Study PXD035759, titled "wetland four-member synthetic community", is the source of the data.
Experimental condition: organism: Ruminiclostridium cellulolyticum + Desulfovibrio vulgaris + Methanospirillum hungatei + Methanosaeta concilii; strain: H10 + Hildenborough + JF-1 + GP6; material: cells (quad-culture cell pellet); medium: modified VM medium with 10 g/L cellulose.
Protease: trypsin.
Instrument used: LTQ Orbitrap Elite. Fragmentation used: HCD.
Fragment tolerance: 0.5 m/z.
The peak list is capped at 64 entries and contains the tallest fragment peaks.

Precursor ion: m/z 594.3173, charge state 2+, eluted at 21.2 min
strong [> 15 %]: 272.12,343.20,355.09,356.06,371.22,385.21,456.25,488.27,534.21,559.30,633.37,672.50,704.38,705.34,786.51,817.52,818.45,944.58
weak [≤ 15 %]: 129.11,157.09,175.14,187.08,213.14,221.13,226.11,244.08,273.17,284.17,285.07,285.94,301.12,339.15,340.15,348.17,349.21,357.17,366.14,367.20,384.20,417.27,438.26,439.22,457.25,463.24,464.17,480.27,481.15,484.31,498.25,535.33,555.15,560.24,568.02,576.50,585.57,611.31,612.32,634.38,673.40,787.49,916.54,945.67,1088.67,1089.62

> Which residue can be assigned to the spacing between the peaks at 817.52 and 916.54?
The peaks are 99.02 apart, matching valine (V) with residue mass 99.07.

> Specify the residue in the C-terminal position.
Lysine (K).

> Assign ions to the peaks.
348.17 → y(3) +NSK
463.24 → y(4) +D
534.21 → y(5) +A
633.37 → y(6) +V
704.38 → y(7) +A
817.52 → y(8) +I
916.54 → y(9) +V
1088.67 → y(11) +GD
157.09 → b(2) +VG
272.12 → b(3) +D
371.22 → b(4) +V
484.31 → b(5) +I
244.08 → a(3)
343.20 → a(4)
456.25 → a(5)
585.57 → p-H2O^2
535.33 → y(5) M+1
634.38 → y(6) M+1
705.34 → y(7) M+1
818.45 → y(8) M+1
1089.62 → y(11) M+1

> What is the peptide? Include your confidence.
VGDVIAVADNSK
Posterior probability: 0.99